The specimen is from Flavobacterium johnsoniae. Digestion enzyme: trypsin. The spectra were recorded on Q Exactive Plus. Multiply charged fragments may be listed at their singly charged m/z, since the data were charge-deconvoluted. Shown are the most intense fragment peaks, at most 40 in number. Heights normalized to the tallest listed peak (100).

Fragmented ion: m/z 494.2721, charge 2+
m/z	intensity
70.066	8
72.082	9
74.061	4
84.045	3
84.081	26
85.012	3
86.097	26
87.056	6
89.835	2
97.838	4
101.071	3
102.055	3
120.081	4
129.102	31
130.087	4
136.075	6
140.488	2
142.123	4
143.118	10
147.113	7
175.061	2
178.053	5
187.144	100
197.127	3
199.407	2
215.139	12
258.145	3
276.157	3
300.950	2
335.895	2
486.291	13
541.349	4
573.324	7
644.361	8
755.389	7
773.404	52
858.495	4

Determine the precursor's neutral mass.
The value is 986.530 Da, the product of (m/z − 1.00728) and 2.

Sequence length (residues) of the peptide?
9 residues long.

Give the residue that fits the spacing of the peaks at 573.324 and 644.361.
The gap amounts to 71.037; the matching residue is alanine (A) at residue mass 71.037.

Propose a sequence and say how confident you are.
  TIEASPIEK | 99%

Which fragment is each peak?
y1+ = 147.113, y2+ = 276.157, y4+ = 486.291, y5+ = 573.324, y6+ = 644.361, y7+ = 773.404, b2+ = 215.139, y1-H2O+ = 129.102, y1-NH3+ = 130.087, y2-H2O+ = 258.145, y7-H2O+ = 755.389, b2-H2O+ = 197.127, a1+ = 74.061, a2+ = 187.144, imm. P = 70.066, imm. E-H2O = 84.045, imm. K-NH3 = 84.081, imm. L/I = 86.097, imm. E = 102.055

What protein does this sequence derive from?
DNA-directed RNA polymerase subunit beta' (rpoC, A5FIJ4), residues 886 to 894.

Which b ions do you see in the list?
b2.